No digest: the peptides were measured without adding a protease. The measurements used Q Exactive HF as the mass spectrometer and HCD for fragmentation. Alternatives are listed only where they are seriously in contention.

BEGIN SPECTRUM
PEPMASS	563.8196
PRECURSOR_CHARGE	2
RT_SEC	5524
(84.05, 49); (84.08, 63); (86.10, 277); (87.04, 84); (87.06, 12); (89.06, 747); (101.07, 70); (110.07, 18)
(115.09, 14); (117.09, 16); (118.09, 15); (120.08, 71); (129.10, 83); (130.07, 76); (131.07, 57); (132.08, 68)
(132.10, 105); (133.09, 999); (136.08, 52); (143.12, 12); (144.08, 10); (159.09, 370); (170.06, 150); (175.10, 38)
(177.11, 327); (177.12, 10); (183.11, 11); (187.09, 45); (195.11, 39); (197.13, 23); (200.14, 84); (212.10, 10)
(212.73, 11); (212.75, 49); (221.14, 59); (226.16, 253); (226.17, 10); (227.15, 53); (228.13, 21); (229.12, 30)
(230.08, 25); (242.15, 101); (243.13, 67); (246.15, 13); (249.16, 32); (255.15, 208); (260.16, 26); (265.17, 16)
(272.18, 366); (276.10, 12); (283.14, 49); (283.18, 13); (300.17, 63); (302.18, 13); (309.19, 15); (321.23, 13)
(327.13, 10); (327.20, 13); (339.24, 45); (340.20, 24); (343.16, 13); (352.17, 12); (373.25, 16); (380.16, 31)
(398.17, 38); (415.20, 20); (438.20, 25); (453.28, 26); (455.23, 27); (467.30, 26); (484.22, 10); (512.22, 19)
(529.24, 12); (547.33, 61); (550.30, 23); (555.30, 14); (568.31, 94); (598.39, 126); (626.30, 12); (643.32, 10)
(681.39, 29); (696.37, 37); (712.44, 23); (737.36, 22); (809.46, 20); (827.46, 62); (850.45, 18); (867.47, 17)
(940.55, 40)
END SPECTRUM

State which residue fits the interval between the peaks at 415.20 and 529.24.
Between the peaks lies a gap of 114.04, matching asparagine (N), for which the residue mass is 114.04.

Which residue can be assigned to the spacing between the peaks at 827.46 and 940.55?
The peaks are 113.09 apart, matching leucine or isoleucine (L/I) with residue mass 113.08.

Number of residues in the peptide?
The peptide has 9 residues.

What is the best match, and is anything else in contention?
WLDNPKIQL
ID confidence: high
Other candidates: nothing close

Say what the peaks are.
y1 (132.10), y2 (260.16), y3 (373.25), y5 (598.39), y6 (712.44), y7 (827.46), y8 (940.55), b2 (300.17), b3 (415.20), b4 (529.24), b5 (626.30), b7 (867.47), y2-18 (242.15), y2-17 (243.13), y7-18 (809.46), b4-17 (512.22), b6-17 (737.36), b7-17 (850.45), a2 (272.18), prec-17^2 (555.30), int DNP (327.13), int PKI (339.24), int NPK (340.20), int LDN (343.16), int NPKI (453.28), int DNPK (455.23), int PKIQ (467.30), immonium Q-17 (84.05), immonium K-17 (84.08), immonium L/I (86.10), immonium N (87.06), immonium Q (101.07), immonium W (159.09)

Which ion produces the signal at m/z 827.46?
It is y7 at m/z 827.46: the last 7 residues (DNPKIQL), charge 1+.

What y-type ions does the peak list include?
y1, y2, y3, y5, y6, y7 and y8.

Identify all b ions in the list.
b2, b3, b4, b5 and b7.

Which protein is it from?
Lysine-specific histone demethylase 1A (KDM1A, O60341), residues 221 to 229.